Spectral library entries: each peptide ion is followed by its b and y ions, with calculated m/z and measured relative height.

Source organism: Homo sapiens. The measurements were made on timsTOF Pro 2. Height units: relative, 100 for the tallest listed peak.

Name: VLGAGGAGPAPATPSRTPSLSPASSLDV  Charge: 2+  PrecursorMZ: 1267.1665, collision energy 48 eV
526.298;43[b7] 583.320;74[b8] 688.351;23[y7] 751.410;23[b10] 775.383;62[y8] 1020.547;21[b13] 1072.552;100[y11] 1461.781;23[b17] 1513.786;55[y15]

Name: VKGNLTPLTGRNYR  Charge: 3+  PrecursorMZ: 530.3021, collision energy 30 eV
488.770;6[y8 2+] 539.294;16[y9 2+] 595.836;14[y10 2+] 608.326;7[y4] 652.857;16[y11 2+] 681.368;100[y12 2+] 745.415;52[y13 2+] 976.532;7[y8]

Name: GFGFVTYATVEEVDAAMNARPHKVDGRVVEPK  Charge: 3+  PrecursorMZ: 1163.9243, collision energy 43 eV
262.119;46[b3] 508.255;43[b5] 772.366;84[b7] 784.468;75[y7] 843.404;18[b8] 899.495;34[y8] 1159.605;16[y21 2+] 1324.185;41[y24 2+] 1359.703;100[y25 2+] 1491.759;59[y27 2+]

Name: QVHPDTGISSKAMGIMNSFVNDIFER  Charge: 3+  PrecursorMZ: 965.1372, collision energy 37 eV
231.627;14[b4 2+] 564.314;84[y4] 892.452;86[y7] 1022.490;100[b10] 1039.521;45[y8] 1108.546;14[y20 2+] 1126.553;50[y9] 1240.596;45[y10] 1265.109;62[y23 2+]

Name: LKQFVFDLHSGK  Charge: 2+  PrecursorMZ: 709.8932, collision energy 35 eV
291.166;100[y3] 370.245;59[b3] 428.225;14[y4] 517.313;44[b4] 541.309;48[y5] 616.382;56[b5] 656.336;77[y6] 803.405;17[y7] 1049.542;15[y9] 1177.600;69[y10]

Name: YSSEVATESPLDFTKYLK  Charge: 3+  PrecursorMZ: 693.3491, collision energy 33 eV
251.103;100[b2] 260.197;20[y2] 338.135;22[b3] 423.260;40[y3] 467.177;10[b4] 551.355;17[y4] 562.821;31[y9 2+] 566.246;9[b5] 606.337;87[y10 2+] 652.403;16[y5]
670.858;8[y11 2+] 721.382;29[y12 2+] 756.901;22[y13 2+] 799.471;33[y6] 806.435;10[y14 2+] 914.472;10[y16 2+] 914.498;28[y7] 957.988;32[y17 2+] 1027.582;42[y8] 1124.635;22[y9]
1211.667;8[y10] 1340.710;20[y11] 1441.757;32[y12]

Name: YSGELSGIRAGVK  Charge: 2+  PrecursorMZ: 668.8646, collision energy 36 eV
251.103;16[b2] 308.124;100[b3] 374.240;67[y4] 437.167;71[b4] 530.341;35[y5] 550.251;14[b5] 637.283;54[b6] 643.425;14[y6] 694.304;25[b7] 700.446;77[y7]
787.478;75[y8] 900.562;51[y9] 1029.605;14[y10] 1086.627;14[y11] 1091.548;87[b11] 1173.659;36[y12] 1190.616;67[b12]

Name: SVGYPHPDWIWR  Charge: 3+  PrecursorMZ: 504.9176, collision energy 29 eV
505.254;100[y7 2+] 553.780;65[y8 2+] 660.362;47[y4] 663.823;38[y10 2+] 775.389;41[y5] 872.441;93[y6] 1009.500;14[y7] 1106.553;44[y8]

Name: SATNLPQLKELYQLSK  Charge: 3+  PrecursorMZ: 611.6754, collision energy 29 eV
234.145;24[y2] 260.124;37[b3] 374.167;32[b4] 475.287;12[y4] 487.251;13[b5] 638.351;34[y5] 673.888;100[y11 2+] 730.430;85[y12 2+] 751.435;11[y6] 787.451;28[y13 2+]
837.975;40[y14 2+] 880.477;36[y7] 1008.572;37[y8] 1121.656;35[y9] 1346.768;12[y11]

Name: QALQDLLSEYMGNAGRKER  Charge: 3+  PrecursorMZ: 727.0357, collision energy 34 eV
313.187;22[b3] 441.246;30[b4] 444.244;21[y8 2+] 509.764;23[y9 2+] 556.273;61[b5] 588.358;12[y4] 591.296;82[y10 2+] 669.357;23[b6] 699.333;82[y12 2+] 755.875;100[y13 2+]
812.417;82[y14 2+] 869.931;31[y15 2+] 933.960;26[y16 2+] 990.502;86[y17 2+] 1026.021;22[y18 2+]